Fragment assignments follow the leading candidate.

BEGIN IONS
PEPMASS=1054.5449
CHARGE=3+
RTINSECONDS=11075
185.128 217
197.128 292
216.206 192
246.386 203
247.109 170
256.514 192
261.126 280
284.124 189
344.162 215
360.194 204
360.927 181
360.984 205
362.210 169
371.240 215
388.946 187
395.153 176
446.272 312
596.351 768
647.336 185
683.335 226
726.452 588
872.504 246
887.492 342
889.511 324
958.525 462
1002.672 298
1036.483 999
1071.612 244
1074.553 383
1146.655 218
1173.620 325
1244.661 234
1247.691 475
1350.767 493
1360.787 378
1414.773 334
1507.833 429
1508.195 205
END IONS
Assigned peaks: 197.128 -> b2-CH4SO, 261.126 -> b2, 360.194 -> b3, 887.492 -> y8, 958.525 -> y9, 1071.612 -> y10, 1074.553 -> y19 2+, 1350.767 -> y13-CH4SO, 1414.773 -> y13
Leading candidate: M(ox)IVTINPATGEQLAEYPVM(ox)IAGQIDSVLR
Conf.: 90%
Mods: oxidation on M1 and oxidation on M19
Precursor error: -0.6 ppm
Intensity explained: 26%
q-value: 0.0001
Protein: Aldehyde dehydrogenase family protein (CT1573, Q8KC53)
Species: Chlorobaculum tepidum
Order not fixed by the main ion series: M1-I2, T4-G10, E11-Y16, P17-M19, G22-R29

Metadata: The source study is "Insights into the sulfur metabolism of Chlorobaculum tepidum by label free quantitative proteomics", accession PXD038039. Organism of origin: Chlorobaculum tepidum TLS. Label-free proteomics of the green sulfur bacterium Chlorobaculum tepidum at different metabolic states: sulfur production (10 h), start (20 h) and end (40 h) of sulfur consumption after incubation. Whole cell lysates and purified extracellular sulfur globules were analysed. The digestion used trypsin. Fragmentation = HCD.